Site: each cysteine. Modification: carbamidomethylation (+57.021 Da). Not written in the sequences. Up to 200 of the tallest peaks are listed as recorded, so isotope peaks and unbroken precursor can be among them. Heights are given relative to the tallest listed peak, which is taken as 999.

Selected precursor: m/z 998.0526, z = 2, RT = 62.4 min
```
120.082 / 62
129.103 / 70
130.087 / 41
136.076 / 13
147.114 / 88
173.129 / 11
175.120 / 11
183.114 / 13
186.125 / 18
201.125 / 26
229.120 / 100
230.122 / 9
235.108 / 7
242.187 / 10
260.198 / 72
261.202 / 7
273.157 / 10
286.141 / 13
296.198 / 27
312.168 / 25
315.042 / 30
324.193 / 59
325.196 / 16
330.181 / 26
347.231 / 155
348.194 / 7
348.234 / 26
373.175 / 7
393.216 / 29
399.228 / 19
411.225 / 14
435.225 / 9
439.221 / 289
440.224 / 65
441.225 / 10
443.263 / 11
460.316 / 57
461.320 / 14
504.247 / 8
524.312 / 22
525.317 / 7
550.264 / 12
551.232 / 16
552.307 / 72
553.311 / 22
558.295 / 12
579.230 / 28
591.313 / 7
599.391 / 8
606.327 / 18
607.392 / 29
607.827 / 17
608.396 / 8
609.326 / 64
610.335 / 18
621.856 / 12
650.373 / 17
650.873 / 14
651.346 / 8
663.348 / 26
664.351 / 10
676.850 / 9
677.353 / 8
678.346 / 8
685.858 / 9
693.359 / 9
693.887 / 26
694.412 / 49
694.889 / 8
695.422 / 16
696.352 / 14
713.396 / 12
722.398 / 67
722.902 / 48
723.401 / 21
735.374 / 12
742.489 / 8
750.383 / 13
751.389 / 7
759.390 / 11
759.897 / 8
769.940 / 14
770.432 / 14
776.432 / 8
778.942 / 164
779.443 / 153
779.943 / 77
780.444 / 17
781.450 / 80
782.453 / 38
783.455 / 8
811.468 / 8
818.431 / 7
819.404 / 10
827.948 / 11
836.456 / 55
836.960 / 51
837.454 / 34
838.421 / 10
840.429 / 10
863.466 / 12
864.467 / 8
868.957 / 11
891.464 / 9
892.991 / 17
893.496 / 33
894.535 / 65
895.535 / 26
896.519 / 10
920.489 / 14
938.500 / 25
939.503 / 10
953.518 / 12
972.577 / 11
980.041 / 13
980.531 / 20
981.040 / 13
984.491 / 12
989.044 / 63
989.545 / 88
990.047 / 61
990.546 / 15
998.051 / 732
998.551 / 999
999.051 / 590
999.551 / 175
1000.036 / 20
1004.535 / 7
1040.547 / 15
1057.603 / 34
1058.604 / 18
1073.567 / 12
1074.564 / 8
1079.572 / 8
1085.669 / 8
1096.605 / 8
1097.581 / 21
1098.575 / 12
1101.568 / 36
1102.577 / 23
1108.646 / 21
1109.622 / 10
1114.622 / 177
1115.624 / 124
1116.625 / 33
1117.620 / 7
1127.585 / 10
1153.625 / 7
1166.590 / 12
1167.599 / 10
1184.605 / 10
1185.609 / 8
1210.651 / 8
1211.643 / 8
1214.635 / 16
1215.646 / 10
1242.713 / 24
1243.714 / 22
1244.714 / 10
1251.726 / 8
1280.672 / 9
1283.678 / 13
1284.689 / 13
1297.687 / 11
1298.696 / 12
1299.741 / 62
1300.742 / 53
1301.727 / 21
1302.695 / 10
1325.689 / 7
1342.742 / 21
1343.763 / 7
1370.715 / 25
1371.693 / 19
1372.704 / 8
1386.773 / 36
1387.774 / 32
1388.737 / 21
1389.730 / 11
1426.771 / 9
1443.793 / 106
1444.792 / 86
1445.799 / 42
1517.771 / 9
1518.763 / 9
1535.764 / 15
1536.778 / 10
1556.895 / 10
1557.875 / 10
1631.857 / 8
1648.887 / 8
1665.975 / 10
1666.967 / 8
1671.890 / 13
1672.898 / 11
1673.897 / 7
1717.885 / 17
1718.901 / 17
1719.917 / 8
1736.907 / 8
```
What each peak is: 120.082 [imm. F], 129.103 [y1-H2O], 130.087 [y1-NH3], 136.076 [imm. Y], 147.114 [y1], 173.129 [LS-CO internal], 183.114 [a2], 186.125 [GK internal], 201.125 [LS internal], 229.120 [ID internal], 230.122 [ID internal isotope], 235.108 [SF internal], 242.187 [y2-H2O], 260.198 [y2], 261.202 [y2 isotope], 273.157 [SGK internal], 286.141 [DLG internal], 296.198 [a3], 324.193 [b3], 325.196 [b3 isotope], 330.181 [GSGK internal], 347.231 [y3], 348.194 [SFL internal], 348.234 [y3 isotope], 373.175 [DLGS internal], 399.228 [IDLG internal], 411.225 [a4], 435.225 [LSSF internal], 439.221 [b4], 440.224 [b4 isotope], 441.225 [b4 2nd isotope], 460.316 [y4], 461.320 [y4 isotope], 524.312 [a5], 525.317 [a5 isotope], 552.307 [b5], 553.311 [b5 isotope], 591.313 [b6-H2O], 607.392 [y5], 607.827 [b12 2+], 608.396 [y5 isotope], 609.326 [b6], 610.335 [b6 isotope], 621.856 [y11 2+], 650.373 [y12 2+], 650.873 [y12 2+ isotope], 651.346 [b13 2+], 678.346 [b7-H2O], 685.858 [b14-H2O 2+], 693.887 [y13 2+], 694.412 [y6], 696.352 [b7], 713.396 [y14-H2O 2+], 722.398 [y14 2+], 722.902 [y14 2+ isotope], 723.401 [y14 2+ 2nd isotope], 735.374 [b8-H2O], 759.390 [b15-H2O 2+], 759.897 [b15-H2O 2+ isotope], 769.940 [y15-H2O 2+], 770.432 [y15-NH3 2+], 778.942 [y15 2+], 779.443 [y15 2+ isotope], 779.943 [y15 2+ 2nd isotope], 780.444 [y15 2+ 3rd isotope], 781.450 [y7], 782.453 [y7 isotope], 783.455 [y7 2nd isotope], 827.948 [y16-NH3 2+], 836.456 [y16 2+], 836.960 [y16 2+ isotope], 837.454 [y16 2+ 2nd isotope], 863.466 [b9-H2O], 864.467 [b9-H2O isotope], 892.991 [y17 2+], 893.496 [y17 2+ isotope], 894.535 [y8], 895.535 [y8 isotope], 920.489 [b10-H2O], 938.500 [b10], 939.503 [b10 isotope], 989.044 [parent-H2O 2+], 989.545 [parent-NH3 2+], 990.047 [parent-NH3 2+ isotope], 990.546 [parent-NH3 2+ 2nd isotope], 998.051 [parent 2+], 998.551 [parent 2+ isotope], 999.051 [parent 2+ 2nd isotope], 999.551 [parent 2+ 3rd isotope], 1057.603 [y9], 1058.604 [y9 isotope], 1073.567 [a11], 1074.564 [a11 isotope], 1096.605 [y10-H2O], 1097.581 [y10-NH3], 1098.575 [y10-NH3 isotope], 1101.568 [b11], 1102.577 [b11 isotope], 1114.622 [y10], 1115.624 [y10 isotope], 1116.625 [y10 2nd isotope], 1117.620 [y10 3rd isotope], 1214.635 [b12], 1215.646 [b12 isotope], 1242.713 [y11], 1243.714 [y11 isotope], 1244.714 [y11 2nd isotope], 1283.678 [b13-H2O], 1284.689 [b13-H2O isotope], 1299.741 [y12], 1300.742 [y12 isotope], 1370.715 [b14-H2O], 1371.693 [b14-NH3], 1372.704 [b14-NH3 isotope], 1386.773 [y13], 1387.774 [y13 isotope], 1426.771 [y14-NH3], 1443.793 [y14], 1444.792 [y14 isotope], 1445.799 [y14 2nd isotope], 1517.771 [b15-H2O], 1518.763 [b15-NH3], 1556.895 [y15], 1631.857 [b16-NH3], 1671.890 [y16], 1672.898 [y16 isotope], 1673.897 [y16 2nd isotope], 1717.885 [b17-H2O], 1718.901 [b17-H2O isotope], 1719.917 [b17-H2O 2nd isotope]
Shortlist:
- [Gln->pyro-Glu]-QVIDLGSGKGYLSSFLSLK: 0.99
Calculated mass: 1994.0724 Da
Mass error: +9.1 ppm
Matched intensity: 89%
From protein: Probable methyltransferase-like protein 25 (METTL25, Q8N6Q8)
Taxon: Homo sapiens

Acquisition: Material from Homo sapiens was analysed. Digestion was done with trypsin. The data were collected using HCD fragmentation.